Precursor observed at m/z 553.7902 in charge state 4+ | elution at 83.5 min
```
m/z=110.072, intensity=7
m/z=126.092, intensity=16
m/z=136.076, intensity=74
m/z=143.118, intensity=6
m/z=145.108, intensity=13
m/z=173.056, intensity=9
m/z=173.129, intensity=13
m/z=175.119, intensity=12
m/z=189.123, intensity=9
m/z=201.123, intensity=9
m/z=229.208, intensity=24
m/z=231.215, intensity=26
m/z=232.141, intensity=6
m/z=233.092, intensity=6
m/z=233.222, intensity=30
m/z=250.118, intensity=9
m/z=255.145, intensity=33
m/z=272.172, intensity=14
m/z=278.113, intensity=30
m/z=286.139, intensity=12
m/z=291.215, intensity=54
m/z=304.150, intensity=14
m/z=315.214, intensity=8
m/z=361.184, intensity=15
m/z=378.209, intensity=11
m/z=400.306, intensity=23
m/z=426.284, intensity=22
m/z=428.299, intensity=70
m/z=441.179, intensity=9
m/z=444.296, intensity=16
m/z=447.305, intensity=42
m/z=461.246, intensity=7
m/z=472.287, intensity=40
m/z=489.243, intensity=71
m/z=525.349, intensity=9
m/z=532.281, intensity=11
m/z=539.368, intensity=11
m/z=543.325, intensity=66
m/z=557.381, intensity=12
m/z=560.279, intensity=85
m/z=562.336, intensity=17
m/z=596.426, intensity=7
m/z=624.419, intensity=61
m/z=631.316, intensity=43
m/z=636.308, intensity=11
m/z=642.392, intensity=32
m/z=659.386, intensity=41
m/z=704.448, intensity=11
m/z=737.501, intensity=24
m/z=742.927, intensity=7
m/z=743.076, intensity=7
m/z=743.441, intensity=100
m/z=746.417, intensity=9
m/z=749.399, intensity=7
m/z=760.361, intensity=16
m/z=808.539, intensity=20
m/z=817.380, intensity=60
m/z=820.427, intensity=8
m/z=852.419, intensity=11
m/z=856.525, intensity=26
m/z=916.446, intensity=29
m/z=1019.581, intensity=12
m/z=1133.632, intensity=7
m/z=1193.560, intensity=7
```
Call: [+144.1021]-SEQAAEGVYNYITVASLPR - 99%
Mods: an iTRAQ 4-plex tag on the N-terminus | Theoretical neutral mass: 2211.1293 Da | Precursor error: +1.1 ppm | Intensity explained: 56% | Backbone bonds with an ion: 17 of 18 | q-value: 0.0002 | From protein: BON domain-containing protein (E8M63_05645, A0A1D3FAS8) | Taxon: Neisseria gonorrhoeae
Fragment ions: 136.076 [Y immonium] | 145.108 [cleaved tag] | 173.129 [internal TV-CO] | 175.119 [y1] | 201.123 [internal TV] | 232.141 [b1] | 250.118 [internal YN-CO] | 255.145 [y2-NH3] | 272.172 [y2] | 278.113 [internal YN] | 286.139 [internal EGV] | 361.184 [b2] | 441.179 [internal YNY] | 461.246 [a3] | 472.287 [y4] | 489.243 [b3] | 532.281 [a4] | 543.325 [y5] | 560.279 [b4] | 631.316 [b5] | 642.392 [y6] | 743.441 [y7] | 760.361 [b6] | 817.380 [b7] | 856.525 [y8] | 916.446 [b8] | 1019.581 [y9] | 1133.632 [y10] | 1193.560 [b10]

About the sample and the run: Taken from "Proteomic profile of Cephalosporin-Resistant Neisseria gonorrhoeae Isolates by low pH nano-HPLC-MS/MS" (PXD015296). Taxonomy: Neisseria gonorrhoeae. Recorded for this sample: material: cells; medium: GC agar; time: 20 h growth; extract: whole-cell lysate, tryptic peptides; itraq channels: reference strain ATCC 49226 (114) and three cephalosporin-resistant clinical isolates (115, 116, 117). Digestion of the proteins employed trypsin. MS/MS acquired on Q Exactive.